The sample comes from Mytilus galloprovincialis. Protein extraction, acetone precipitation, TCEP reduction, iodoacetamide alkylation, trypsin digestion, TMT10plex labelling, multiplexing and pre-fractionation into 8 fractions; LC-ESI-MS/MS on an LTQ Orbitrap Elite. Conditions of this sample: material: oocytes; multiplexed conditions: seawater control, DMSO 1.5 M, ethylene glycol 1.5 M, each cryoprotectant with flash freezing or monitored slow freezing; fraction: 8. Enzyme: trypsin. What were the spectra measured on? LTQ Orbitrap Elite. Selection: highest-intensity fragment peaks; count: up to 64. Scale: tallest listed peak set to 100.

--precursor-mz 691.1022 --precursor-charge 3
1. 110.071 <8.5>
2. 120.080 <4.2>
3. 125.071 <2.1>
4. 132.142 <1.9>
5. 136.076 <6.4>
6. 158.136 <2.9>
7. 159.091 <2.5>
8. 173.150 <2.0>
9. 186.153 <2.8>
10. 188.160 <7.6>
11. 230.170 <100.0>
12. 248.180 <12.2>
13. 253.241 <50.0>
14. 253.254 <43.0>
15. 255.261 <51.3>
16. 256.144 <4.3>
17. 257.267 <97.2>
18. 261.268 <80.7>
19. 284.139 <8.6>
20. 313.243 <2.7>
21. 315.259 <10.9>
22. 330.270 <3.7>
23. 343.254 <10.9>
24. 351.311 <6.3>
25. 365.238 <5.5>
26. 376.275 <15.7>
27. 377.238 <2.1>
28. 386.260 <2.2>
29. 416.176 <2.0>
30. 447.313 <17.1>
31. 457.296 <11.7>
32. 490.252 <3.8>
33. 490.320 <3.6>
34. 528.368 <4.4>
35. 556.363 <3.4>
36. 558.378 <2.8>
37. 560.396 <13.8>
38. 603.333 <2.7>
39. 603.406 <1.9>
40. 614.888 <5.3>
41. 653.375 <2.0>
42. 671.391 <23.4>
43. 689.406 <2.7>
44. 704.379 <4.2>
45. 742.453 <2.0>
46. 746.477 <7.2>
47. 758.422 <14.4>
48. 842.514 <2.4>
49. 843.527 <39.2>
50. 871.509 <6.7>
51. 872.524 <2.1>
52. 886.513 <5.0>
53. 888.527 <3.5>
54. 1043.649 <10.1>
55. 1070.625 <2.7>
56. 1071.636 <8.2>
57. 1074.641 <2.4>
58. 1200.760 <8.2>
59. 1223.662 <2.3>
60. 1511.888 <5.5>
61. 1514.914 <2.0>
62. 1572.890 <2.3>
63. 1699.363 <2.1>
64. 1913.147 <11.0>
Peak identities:
mz,ion
376.28,y1
447.31,y2
560.40,y3
746.48,y4
843.53,y5
343.25,b1
457.30,b2
556.36,b3
671.39,b4
758.42,b5
871.51,b6
614.89,b7²⁺
1511.89,b9
653.38,b4-H2O
315.26,a1
528.37,a3
416.18,int. NVDS
558.38,int. SIK[+229.1629]
159.09,immonium W
230.17,whole tag
Possible identities:
1. [+229.1629]-INVDSIK[+229.1629]PWIAK[+229.1629]	99%
Modifications: a TMT 6/10/11-plex tag on the N-terminus, a TMT 6/10/11-plex tag on K7 and a TMT 6/10/11-plex tag on K12
Intensity explained: 38%
Bond coverage: 11 of 11
Source protein: Serine/arginine repetitive matrix protein 1 (MGAL_10B012013, A0A8B6ER72)
Taxon: Mytilus galloprovincialis
Observed mass: 2070.285 Da